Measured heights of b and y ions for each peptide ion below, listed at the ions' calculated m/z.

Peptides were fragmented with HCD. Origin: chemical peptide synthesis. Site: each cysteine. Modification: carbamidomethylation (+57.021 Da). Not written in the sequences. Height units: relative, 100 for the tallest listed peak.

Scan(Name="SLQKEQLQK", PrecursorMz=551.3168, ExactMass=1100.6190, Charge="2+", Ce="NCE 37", peak_list={
    147.113: (78.7, "y1"),
    201.123: (70.5, "b2"),
    275.171: (34.6, "y2"),
    329.182: (20.2, "b3"),
    357.693: (4.4, "b6^2"),
    387.229: (8.0, "y6^2"),
    388.255: (33.7, "y3"),
    451.259: (9.6, "y7^2"),
    507.801: (12.9, "y8^2"),
    516.314: (36.2, "y4"),
    586.320: (24.3, "b5"),
    645.357: (82.7, "y5"),
    714.378: (36.4, "b6"),
    773.452: (100.0, "y6"),
    827.462: (21.6, "b7"),
    901.510: (48.1, "y7")
})

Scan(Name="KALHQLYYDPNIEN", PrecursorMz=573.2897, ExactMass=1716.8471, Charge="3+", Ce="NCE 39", peak_list={
    133.061: (100.0, "y1"),
    200.139: (7.2, "b2"),
    262.103: (9.3, "y2"),
    289.674: (5.3, "b5^2"),
    313.223: (4.9, "b3"),
    346.216: (8.1, "b6^2"),
    427.748: (18.7, "b7^2"),
    450.282: (19.7, "b4"),
    509.279: (9.1, "b8^2"),
    566.793: (37.5, "b9^2"),
    578.341: (14.0, "b5"),
    615.319: (5.4, "b10^2"),
    672.341: (4.4, "b11^2"),
    691.425: (23.4, "b6"),
    854.488: (23.1, "b7"),
    1017.552: (19.6, "b8"),
    1132.579: (34.2, "b9"),
    1343.674: (2.6, "b11")
})

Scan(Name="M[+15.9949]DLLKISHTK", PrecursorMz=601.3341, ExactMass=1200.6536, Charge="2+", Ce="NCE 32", peak_list={
    147.113: (24.3, "y1"),
    248.160: (52.0, "y2"),
    263.070: (79.2, "b2"),
    357.219: (5.9, "y6^2"),
    376.154: (100.0, "b3"),
    385.219: (15.3, "y3"),
    413.761: (4.4, "y7^2"),
    470.303: (28.9, "y8^2"),
    472.251: (43.6, "y4"),
    477.758: (8.5, "b8^2"),
    489.238: (16.1, "b4"),
    527.816: (9.0, "y9^2"),
    528.281: (18.3, "b9^2"),
    585.336: (57.6, "y5"),
    617.333: (3.4, "b5"),
    713.430: (75.1, "y6"),
    730.417: (10.3, "b6"),
    817.449: (6.4, "b7"),
    826.515: (61.8, "y7"),
    939.599: (24.0, "y8"),
    954.508: (9.4, "b8"),
    1054.625: (9.8, "y9")
})

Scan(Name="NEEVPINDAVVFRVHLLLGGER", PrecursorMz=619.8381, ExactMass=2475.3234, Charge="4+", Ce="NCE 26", peak_list={
    175.119: (1.6, "y1"),
    244.093: (10.7, "b2"),
    373.135: (11.1, "b3"),
    418.204: (1.2, "y4"),
    472.204: (5.9, "b4"),
    522.647: (1.4, "y14^3"),
    531.289: (1.8, "y5"),
    560.990: (0.7, "y15^3"),
    599.004: (1.6, "y16^3"),
    636.699: (1.7, "y17^3"),
    644.373: (1.5, "y6"),
    648.880: (2.4, "y11^2"),
    669.050: (100.0, "y18^3"),
    698.415: (7.1, "y12^2"),
    702.072: (19.4, "y19^3"),
    745.087: (5.0, "y20^3"),
    747.949: (4.8, "y13^2"),
    757.457: (0.7, "y7"),
    783.467: (5.1, "y14^2"),
    840.981: (2.7, "y15^2"),
    898.002: (10.2, "y16^2"),
    954.544: (1.3, "y17^2"),
    1003.071: (8.1, "y18^2")
})

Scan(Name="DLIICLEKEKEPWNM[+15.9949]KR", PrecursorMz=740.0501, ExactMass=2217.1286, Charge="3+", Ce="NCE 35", peak_list={
    175.119: (47.6, "y1"),
    229.118: (100.0, "b2"),
    303.214: (6.8, "y2"),
    342.202: (44.8, "b3"),
    375.689: (1.6, "y5^2"),
    424.216: (27.3, "y6^2"),
    450.249: (4.1, "y3"),
    455.286: (4.6, "b4"),
    488.737: (1.2, "y7^2"),
    552.785: (3.1, "y8^2"),
    564.292: (10.1, "y4"),
    615.317: (1.8, "b5"),
    617.306: (2.4, "y9^2"),
    681.353: (10.2, "y10^2"),
    686.363: (9.2, "b11^2"),
    745.875: (6.5, "y11^2"),
    750.372: (6.5, "y5"),
    802.417: (8.8, "y12^2"),
    847.424: (36.8, "y6"),
    882.432: (23.6, "y13^2"),
    938.974: (17.8, "y14^2"),
    976.467: (8.6, "y7"),
    995.516: (6.9, "y15^2"),
    1104.562: (5.8, "y8"),
    1233.604: (2.5, "y9")
})

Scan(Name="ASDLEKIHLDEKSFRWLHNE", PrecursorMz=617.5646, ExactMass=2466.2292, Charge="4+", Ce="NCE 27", peak_list={
    148.060: (32.2, "y1"),
    159.076: (50.1, "b2"),
    262.103: (42.1, "y2"),
    274.103: (29.5, "b3"),
    387.187: (7.4, "b4"),
    399.162: (15.5, "y3"),
    447.738: (26.8, "b8^2"),
    449.226: (3.1, "y10^3"),
    501.251: (2.0, "y7^2"),
    504.280: (7.2, "b9^2"),
    516.230: (6.0, "b5"),
    525.263: (12.0, "y12^3"),
    544.767: (3.9, "y8^2"),
    561.793: (7.2, "b10^2"),
    570.950: (13.7, "y13^3"),
    608.644: (3.6, "y14^3"),
    608.815: (35.2, "y9^2"),
    626.314: (2.4, "b11^2"),
    644.325: (2.4, "b6"),
    651.343: (21.8, "y15^3"),
    673.336: (17.9, "y10^2"),
    690.362: (6.2, "b12^2"),
    690.365: (6.2, "b17^3"),
    694.357: (38.1, "y16^3"),
    730.849: (17.0, "y11^2"),
    732.052: (41.7, "y17^3"),
    736.052: (25.6, "b18^3"),
    757.409: (3.5, "b7"),
    770.394: (100.0, "y18^3"),
    774.066: (3.8, "b19^3"),
    787.392: (18.6, "y12^2"),
    799.405: (56.0, "y19^3"),
    855.921: (10.4, "y13^2"),
    894.468: (6.1, "b8"),
    912.463: (6.0, "y14^2"),
    976.510: (2.6, "y15^2"),
    1041.032: (2.7, "y16^2")
})

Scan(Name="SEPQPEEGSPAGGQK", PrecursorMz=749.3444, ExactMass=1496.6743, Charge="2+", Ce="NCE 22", peak_list={
    147.113: (0.2, "y1"),
    217.082: (1.4, "b2"),
    275.171: (0.1, "y2"),
    314.135: (0.3, "b3"),
    332.193: (0.1, "y3"),
    389.214: (0.3, "y4"),
    442.193: (5.3, "b4"),
    460.251: (0.1, "y5"),
    528.751: (1.4, "y11^2"),
    539.246: (0.2, "b5"),
    557.304: (1.1, "y6"),
    592.781: (0.2, "y12^2"),
    641.307: (100.0, "y13^2"),
    644.336: (0.5, "y7"),
    668.289: (0.3, "b6"),
    701.358: (1.7, "y8"),
    705.828: (0.4, "y14^2"),
    797.331: (0.7, "b7"),
    830.400: (0.6, "y9"),
    854.353: (0.2, "b8"),
    941.385: (0.5, "b9"),
    959.443: (0.2, "y10"),
    1056.496: (12.2, "y11"),
    1109.475: (0.2, "b11"),
    1166.496: (0.1, "b12"),
    1184.554: (0.3, "y12"),
    1281.607: (1.1, "y13"),
    1351.576: (0.1, "b14")
})

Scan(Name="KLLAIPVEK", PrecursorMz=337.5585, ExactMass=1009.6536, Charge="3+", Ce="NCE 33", peak_list={
    147.113: (43.6, "y1"),
    236.642: (39.1, "y4^2"),
    242.186: (8.7, "b2"),
    276.155: (55.6, "y2"),
    355.270: (13.8, "b3"),
    375.224: (40.9, "y3"),
    426.307: (100.0, "b4"),
    472.277: (68.6, "y4"),
    539.392: (7.3, "b5")
})

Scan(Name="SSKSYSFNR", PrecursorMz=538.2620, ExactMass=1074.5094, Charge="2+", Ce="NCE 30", peak_list={
    175.071: (6.0, "b2"),
    175.119: (18.6, "y1"),
    289.162: (2.0, "y2"),
    303.166: (6.5, "b3"),
    390.198: (8.7, "b4"),
    436.230: (6.6, "y3"),
    451.230: (36.0, "y7^2"),
    494.746: (14.1, "y8^2"),
    523.262: (23.1, "y4"),
    553.262: (2.1, "b5"),
    686.326: (34.7, "y5"),
    773.358: (100.0, "y6"),
    901.453: (14.0, "y7")
})

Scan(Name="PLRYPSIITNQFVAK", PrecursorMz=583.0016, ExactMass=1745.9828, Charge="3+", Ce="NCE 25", peak_list={
    147.113: (14.9, "y1"),
    159.113: (4.9, "y3^2"),
    211.144: (18.6, "b2"),
    218.150: (12.9, "y2"),
    317.218: (4.3, "y3"),
    357.700: (21.8, "b6^2"),
    404.222: (18.3, "y7^2"),
    414.242: (44.8, "b7^2"),
    460.764: (21.4, "y8^2"),
    464.287: (11.9, "y4"),
    470.784: (31.9, "b8^2"),
    521.308: (13.0, "b9^2"),
    578.330: (16.9, "b10^2"),
    592.345: (8.1, "y5"),
    642.359: (11.7, "b11^2"),
    706.388: (48.3, "y6"),
    714.393: (30.3, "b6"),
    807.436: (100.0, "y7"),
    827.477: (55.0, "b7"),
    920.520: (31.5, "y8"),
    940.561: (14.5, "b8")
})

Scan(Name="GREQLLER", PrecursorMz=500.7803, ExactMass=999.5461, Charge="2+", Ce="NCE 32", peak_list={
    175.119: (100.0, "y1"),
    214.130: (12.4, "b2"),
    292.661: (3.7, "b5^2"),
    304.162: (15.7, "y2"),
    343.172: (12.3, "b3"),
    349.203: (1.8, "b6^2"),
    394.219: (0.6, "y6^2"),
    413.725: (0.8, "b7^2"),
    417.246: (22.8, "y3"),
    471.231: (13.5, "b4"),
    472.270: (3.8, "y7^2"),
    530.330: (22.8, "y4"),
    584.315: (28.5, "b5"),
    658.388: (21.2, "y5"),
    697.399: (32.4, "b6"),
    787.431: (42.2, "y6"),
    826.442: (49.8, "b7")
})

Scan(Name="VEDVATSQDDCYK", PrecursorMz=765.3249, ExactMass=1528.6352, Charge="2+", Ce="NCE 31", peak_list={
    147.113: (9.5, "y1"),
    229.118: (41.0, "b2"),
    310.176: (5.1, "y2"),
    344.145: (100.0, "b3"),
    443.214: (8.9, "b4"),
    470.207: (17.5, "y3"),
    514.251: (6.7, "b5"),
    585.234: (14.9, "y4"),
    615.298: (1.9, "b6"),
    700.261: (13.8, "y5"),
    828.319: (12.3, "y6"),
    915.351: (37.1, "y7"),
    1016.399: (54.0, "y8"),
    1087.436: (68.3, "y9"),
    1186.505: (12.4, "y10"),
    1301.531: (22.5, "y11"),
    1430.574: (2.3, "y12")
})

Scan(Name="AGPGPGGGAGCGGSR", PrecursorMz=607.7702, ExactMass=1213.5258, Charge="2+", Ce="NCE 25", peak_list={
    226.119: (0.8, "b3"),
    283.140: (7.4, "b4"),
    376.194: (1.1, "y4"),
    380.193: (1.2, "b5"),
    437.214: (1.4, "b6"),
    466.704: (16.9, "y11^2"),
    494.236: (1.2, "b7"),
    495.215: (1.6, "y12^2"),
    536.225: (0.5, "y5"),
    543.741: (100.0, "y13^2"),
    551.257: (0.6, "b8"),
    572.252: (12.2, "y14^2"),
    593.246: (2.7, "y6"),
    622.294: (1.2, "b9"),
    664.283: (1.2, "y7"),
    721.305: (2.8, "y8"),
    778.326: (3.6, "y9"),
    835.348: (2.3, "y10"),
    839.346: (0.5, "b11"),
    932.400: (13.7, "y11"),
    953.389: (0.4, "b13"),
    989.422: (4.9, "y12"),
    1086.474: (0.4, "y13")
})

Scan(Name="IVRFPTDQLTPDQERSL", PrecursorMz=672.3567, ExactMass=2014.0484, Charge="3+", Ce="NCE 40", peak_list={
    132.102: (3.9, "y1"),
    213.160: (9.1, "b2"),
    219.134: (3.6, "y2"),
    258.668: (1.2, "b4^2"),
    307.195: (2.7, "b5^2"),
    316.672: (0.5, "y5^2"),
    357.719: (2.7, "b6^2"),
    369.261: (25.3, "b3"),
    375.235: (17.8, "y3"),
    415.232: (6.1, "b7^2"),
    422.712: (17.7, "y7^2"),
    473.235: (2.4, "y8^2"),
    479.261: (3.5, "b8^2"),
    504.278: (9.1, "y4"),
    516.329: (14.5, "b4"),
    535.803: (1.5, "b9^2"),
    586.327: (1.1, "b10^2"),
    613.382: (0.8, "b5"),
    632.336: (61.5, "y5"),
    714.430: (8.8, "b6"),
    747.363: (35.1, "y6"),
    829.457: (87.2, "b7"),
    844.416: (100.0, "y7"),
    942.484: (1.0, "b16^2"),
    945.464: (13.8, "y8"),
    957.515: (36.7, "b8"),
    1058.548: (4.3, "y9"),
    1070.599: (3.6, "b9"),
    1171.647: (1.2, "b10")
})